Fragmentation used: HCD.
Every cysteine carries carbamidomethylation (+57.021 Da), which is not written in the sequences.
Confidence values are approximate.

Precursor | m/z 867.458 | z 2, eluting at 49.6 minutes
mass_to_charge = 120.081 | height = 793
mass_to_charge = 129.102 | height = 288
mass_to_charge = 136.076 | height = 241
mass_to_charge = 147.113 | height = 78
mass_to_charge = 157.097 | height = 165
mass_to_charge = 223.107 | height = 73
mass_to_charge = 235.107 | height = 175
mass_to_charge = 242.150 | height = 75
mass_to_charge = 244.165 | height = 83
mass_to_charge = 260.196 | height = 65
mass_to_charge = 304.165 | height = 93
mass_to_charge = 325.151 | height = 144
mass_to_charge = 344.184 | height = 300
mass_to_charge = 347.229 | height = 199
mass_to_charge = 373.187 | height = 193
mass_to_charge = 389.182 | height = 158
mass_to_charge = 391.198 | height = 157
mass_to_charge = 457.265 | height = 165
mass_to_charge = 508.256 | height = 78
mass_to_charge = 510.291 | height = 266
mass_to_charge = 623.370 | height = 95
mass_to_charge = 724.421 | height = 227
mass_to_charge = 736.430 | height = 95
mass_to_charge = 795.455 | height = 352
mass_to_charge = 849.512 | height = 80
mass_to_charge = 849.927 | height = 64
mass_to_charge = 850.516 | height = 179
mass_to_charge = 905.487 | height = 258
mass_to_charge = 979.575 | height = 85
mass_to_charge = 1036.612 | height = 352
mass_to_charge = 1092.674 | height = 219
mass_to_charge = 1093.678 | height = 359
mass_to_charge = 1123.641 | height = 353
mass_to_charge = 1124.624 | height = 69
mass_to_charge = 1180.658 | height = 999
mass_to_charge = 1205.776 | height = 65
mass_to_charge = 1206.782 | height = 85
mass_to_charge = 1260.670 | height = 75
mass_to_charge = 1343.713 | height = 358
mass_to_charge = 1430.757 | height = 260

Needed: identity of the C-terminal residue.
K (lysine).

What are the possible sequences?
1) GVFSYGSGLAATLYSLK (99%)

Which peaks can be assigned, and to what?
F immonium = 120.081; a2 = 129.102; Y immonium = 136.076; y1 = 147.113; b2 = 157.097; internal FS = 235.107; internal GLA = 242.150; y2 = 260.196; b3 = 304.165; y3 = 347.229; b4-H2O = 373.187; b4 = 391.198; y4 = 510.291; y5 = 623.370; y6 = 724.421; y7 = 795.455; y9 = 979.575; y10 = 1036.612; y11 = 1123.641; y12 = 1180.658; y13 = 1343.713; y14 = 1430.757

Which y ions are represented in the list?
y1, y2, y3, y4, y5, y6, y7, y9, y10, y11, y12, y13 and y14.

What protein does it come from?
Hydroxymethylglutaryl-CoA synthase, cytoplasmic (HMGCS1, Q01581), residues 371 to 387.

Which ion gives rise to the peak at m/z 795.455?
The ion y7 accounts for m/z 795.455: the last 7 residues (ATLYSLK), charge 1+.